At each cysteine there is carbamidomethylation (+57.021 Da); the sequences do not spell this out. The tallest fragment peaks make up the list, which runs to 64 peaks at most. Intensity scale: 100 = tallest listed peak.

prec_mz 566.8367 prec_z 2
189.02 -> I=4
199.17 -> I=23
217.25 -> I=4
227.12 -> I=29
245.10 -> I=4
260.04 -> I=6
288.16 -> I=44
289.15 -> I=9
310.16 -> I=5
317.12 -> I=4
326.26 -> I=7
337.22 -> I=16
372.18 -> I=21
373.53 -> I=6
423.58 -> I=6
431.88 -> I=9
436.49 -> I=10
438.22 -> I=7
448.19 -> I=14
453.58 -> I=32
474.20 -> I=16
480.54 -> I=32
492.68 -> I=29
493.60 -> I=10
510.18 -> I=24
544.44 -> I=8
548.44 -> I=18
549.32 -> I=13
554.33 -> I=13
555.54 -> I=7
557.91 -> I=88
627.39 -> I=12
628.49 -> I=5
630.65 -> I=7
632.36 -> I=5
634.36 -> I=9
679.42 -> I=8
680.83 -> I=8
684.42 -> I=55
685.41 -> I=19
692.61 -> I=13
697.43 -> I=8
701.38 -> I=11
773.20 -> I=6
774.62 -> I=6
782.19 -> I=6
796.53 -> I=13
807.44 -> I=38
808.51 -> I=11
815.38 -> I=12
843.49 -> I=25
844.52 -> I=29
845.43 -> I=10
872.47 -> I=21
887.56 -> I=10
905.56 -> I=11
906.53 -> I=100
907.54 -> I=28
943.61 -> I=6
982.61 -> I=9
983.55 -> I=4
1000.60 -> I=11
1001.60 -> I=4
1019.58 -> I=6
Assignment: ILVDQQVWK[Label:2H(4)]
Assignment confidence: high
Lower-ranked matches: n/a
Monoisotopic mass: 1131.6590 Da; Error: -0.1 ppm; Intensity explained: 40%; Cleavages seen: 6 of 8; Precursor neutral mass: 1131.659 Da
Fragment ions:
906.53: y7
557.91: precursor-H2O^2+
807.44: y6
453.58: y7^2+
227.12: b2
907.54: y7 iso1
199.17: a2
337.22: y2
796.53: b7
808.51: y6 iso1
982.61: b8
679.42: b6-H2O
697.43: b6
326.26: b3
1019.58: y8
983.55: b8 iso1

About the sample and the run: Derived from Homo sapiens. Recorded for this sample: strain: Flp-In T-REx 293; material: cells; time: 3 h induction. Proteins were subjected to digestion with trypsin. Measured on LTQ Orbitrap Elite. Expect fragment mass errors of up to 0.5 m/z.